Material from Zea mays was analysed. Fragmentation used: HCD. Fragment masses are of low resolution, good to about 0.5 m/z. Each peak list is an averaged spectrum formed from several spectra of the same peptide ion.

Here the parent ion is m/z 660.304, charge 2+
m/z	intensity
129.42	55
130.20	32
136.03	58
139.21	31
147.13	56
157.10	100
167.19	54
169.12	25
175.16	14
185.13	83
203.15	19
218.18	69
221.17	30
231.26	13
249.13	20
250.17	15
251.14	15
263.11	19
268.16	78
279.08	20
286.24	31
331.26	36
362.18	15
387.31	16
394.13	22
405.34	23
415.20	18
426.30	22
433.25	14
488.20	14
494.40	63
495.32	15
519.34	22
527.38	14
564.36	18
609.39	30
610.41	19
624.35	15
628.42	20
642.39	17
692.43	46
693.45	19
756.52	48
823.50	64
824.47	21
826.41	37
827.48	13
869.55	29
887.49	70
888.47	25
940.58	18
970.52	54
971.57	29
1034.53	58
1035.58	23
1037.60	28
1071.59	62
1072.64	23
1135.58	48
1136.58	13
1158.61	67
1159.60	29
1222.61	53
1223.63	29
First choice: PSTFMM[Oxidation]DYLAK (95%)
Elemental formula: C59H90N12O18S2
Share of listed intensity explained: 54%
Bonds covered: 10 of 10
Annotation: y1 147.13; y2 218.18; y3 331.26; y4 494.40; y5 609.39; y6 756.52; y7 887.49; y8 1034.53; y9 1135.58; y10 1222.61; b2 185.13; b3 286.24; b4 433.25; b5 564.36; b7 826.41; b2-H2O 167.19; b3-H2O 268.16; b4-H2O 415.20; a2 157.10; a4 405.34; imm(Y) 136.03; y4 isotope 495.32; b7 isotope 827.48; y7 isotope 888.47; y8 isotope 1035.58; y9 isotope 1136.58; y10 isotope 1223.63